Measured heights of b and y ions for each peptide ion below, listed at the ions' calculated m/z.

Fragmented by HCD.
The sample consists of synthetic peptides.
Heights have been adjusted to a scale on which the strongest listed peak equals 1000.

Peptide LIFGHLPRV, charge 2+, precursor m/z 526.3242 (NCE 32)
118.0863, 4 "y1"
227.1754, 250 "b2"
274.1874, 13 "y2"
311.1952, 256 "y5^2+"
339.7059, 194 "y6^2+"
371.2401, 300 "y3"
374.2438, 14 "b3"
413.2401, 683 "y7^2+"
431.2653, 14 "b4"
467.7847, 16 "b8^2+"
469.7822, 184 "y8^2+"
484.3242, 248 "y4"
568.3242, 57 "b5"
621.3831, 164 "y5"
678.4045, 428 "y6"
681.4083, 32 "b6"
825.4730, 1000 "y7"
938.5571, 57 "y8"

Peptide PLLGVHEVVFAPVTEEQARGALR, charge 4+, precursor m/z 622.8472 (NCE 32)
175.1190, 74 "y1"
211.1441, 157 "b2"
215.1381, 9 "y6^3+"
288.2030, 9 "y2"
309.1921, 95 "b6^2+"
324.2282, 20 "b3"
373.7134, 333 "b7^2+"
377.5353, 3 "y10^3+"
381.2496, 27 "b4"
386.2328, 30 "y7^2+"
416.2616, 17 "y4"
423.2476, 303 "b8^2+"
442.9090, 282 "y12^3+"
450.7541, 50 "y8^2+"
466.5880, 24 "y13^3+"
472.7818, 180 "b9^2+"
480.3181, 26 "b5"
515.2755, 37 "y9^2+"
546.3160, 49 "b10^2+"
565.7993, 288 "y10^2+"
581.8346, 18 "b11^2+"
615.3335, 154 "y11^2+"
617.3770, 33 "b6"
630.3610, 6 "b12^2+"
663.8599, 1000 "y12^2+"
670.3569, 68 "y18^3+"
699.3784, 242 "y13^2+"
703.3798, 9 "y19^3+"
722.3869, 31 "y20^3+"
746.4196, 56 "b7"
760.0816, 125 "y21^3+"
772.9126, 380 "y14^2+"
797.7763, 63 "y22^3+"
822.4468, 175 "y15^2+"
845.4880, 75 "b8"
871.9810, 94 "y16^2+"
936.5023, 53 "y17^2+"
944.5564, 99 "b9"
1005.0318, 14 "y18^2+"
1091.6248, 38 "b10"
1162.6619, 39 "b11"

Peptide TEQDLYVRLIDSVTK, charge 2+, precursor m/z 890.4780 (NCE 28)
147.1128, 178 "y1"
231.0975, 73 "b2"
248.1605, 535 "y2"
347.2289, 59 "y3"
359.1561, 38 "b3"
434.2609, 1000 "y4"
474.1831, 108 "b4"
503.2536, 10 "b8^2+"
549.2878, 147 "y5"
559.7957, 48 "b9^2+"
587.2672, 50 "b5"
616.3377, 20 "b10^2+"
653.8901, 254 "y11^2+"
662.3719, 43 "y6"
673.8512, 60 "b11^2+"
711.4036, 35 "y12^2+"
717.3672, 51 "b12^2+"
750.3304, 33 "b6"
775.4329, 350 "y13^2+"
817.4252, 88 "b14^2+"
839.9542, 41 "y14^2+"
849.3989, 24 "b7"
931.5571, 79 "y8"
1005.5000, 46 "b8"
1030.6255, 65 "y9"
1118.5841, 50 "b9"
1193.6888, 91 "y10"
1231.6681, 111 "b10"
1306.7729, 49 "y11"
1346.6951, 635 "b11"
1421.7998, 41 "y12"
1433.7271, 74 "b12"
1532.7955, 185 "b13"
1549.8584, 10 "y13"
1633.8431, 59 "b14"

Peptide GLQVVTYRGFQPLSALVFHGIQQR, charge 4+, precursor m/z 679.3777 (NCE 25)
171.1128, 249 "b2"
175.1190, 40 "y1"
299.1714, 561 "b3"
398.2398, 222 "b4"
443.2381, 33 "y7^2+"
489.2806, 86 "y13^3+"
492.7723, 30 "y8^2+"
497.3082, 140 "b5"
544.3202, 27 "y4"
598.3559, 59 "b6"
601.3416, 77 "y5"
625.3380, 55 "b11^2+"
628.3489, 157 "y11^2+"
652.0305, 42 "y17^3+"
684.8909, 70 "y12^2+"
706.3849, 215 "y18^3+"
733.4174, 432 "y13^2+"
738.4006, 83 "y6"
740.0675, 751 "y19^3+"
773.0903, 1000 "y20^3+"
806.1131, 882 "y21^3+"
848.7993, 308 "y22^3+"
870.9808, 58 "y15^2+"
885.4689, 62 "y7"
1249.6688, 41 "b11"

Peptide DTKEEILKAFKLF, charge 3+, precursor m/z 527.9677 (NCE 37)
166.0863, 1000 "y1"
217.0819, 137 "b2"
279.1703, 362 "y2"
302.1347, 18 "b5^2+"
345.1768, 84 "b3"
377.2365, 207 "y6^2+"
407.2653, 390 "y3"
433.7786, 77 "y7^2+"
474.2195, 215 "b4"
479.2662, 26 "b8^2+"
514.7848, 27 "b9^2+"
554.3337, 226 "y4"
554.8419, 75 "y9^2+"
603.2620, 583 "b5"
619.3632, 279 "y10^2+"
625.3708, 467 "y5"
652.3665, 116 "b11^2+"
683.4106, 239 "y11^2+"
708.9085, 30 "b12^2+"
716.3461, 393 "b6"
733.9345, 23 "y12^2+"
753.4658, 433 "y6"
829.4302, 94 "b7"
866.5499, 131 "y7"
979.6339, 34 "y8"
1028.5623, 39 "b9"
1108.6765, 22 "y9"
1175.6306, 31 "b10"
1237.7191, 18 "y10"

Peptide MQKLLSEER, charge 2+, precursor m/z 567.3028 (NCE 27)
175.1190, 272 "y1"
260.1064, 684 "b2"
304.1616, 89 "y2"
388.2013, 125 "b3"
433.2041, 83 "y3"
437.7533, 749 "y7^2+"
501.2854, 378 "b4"
501.7826, 186 "y8^2+"
520.2361, 557 "y4"
614.3694, 152 "b5"
633.3203, 887 "y5"
746.4043, 900 "y6"
874.4993, 1000 "y7"
1002.5579, 64 "y8"

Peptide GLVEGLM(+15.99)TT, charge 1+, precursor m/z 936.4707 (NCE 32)
171.1128, 368 "b2"
221.1132, 52 "y2"
270.1812, 421 "b3"
368.1486, 1000 "y3"
399.2238, 352 "b4"
456.2453, 605 "b5"
481.2327, 171 "y4"
538.2542, 117 "y5"
569.3293, 535 "b6"
667.2967, 209 "y6"
716.3647, 191 "b7"
766.3651, 113 "y7"
817.4124, 92 "b8"

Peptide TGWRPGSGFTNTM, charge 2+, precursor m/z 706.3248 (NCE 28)
150.0583, 783 "y1"
159.0764, 84 "b2"
251.1060, 725 "y2"
345.1557, 822 "b3"
365.1489, 114 "y3"
400.1959, 40 "b8^2+"
466.1966, 69 "y4"
473.7301, 123 "b9^2+"
501.2568, 1000 "b4"
524.2540, 234 "b10^2+"
581.2755, 349 "b11^2+"
598.3096, 37 "b5"
627.2902, 59 "y11^2+"
631.7993, 938 "b12^2+"
655.3311, 69 "b6"
742.3631, 127 "b7"
799.3846, 177 "b8"
911.3928, 331 "y9"
946.4530, 692 "b9"
1047.5006, 660 "b10"
1067.4939, 133 "y10"
1161.5436, 608 "b11"
1262.5913, 96 "b12"

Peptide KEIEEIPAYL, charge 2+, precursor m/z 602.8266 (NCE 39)
132.1019, 840 "y1"
258.1448, 207 "b2"
295.1652, 584 "y2"
371.2289, 200 "b3"
463.2551, 146 "y4"
500.2715, 102 "b4"
629.3141, 569 "b5"
742.3981, 1000 "b6"
910.4880, 356 "b8"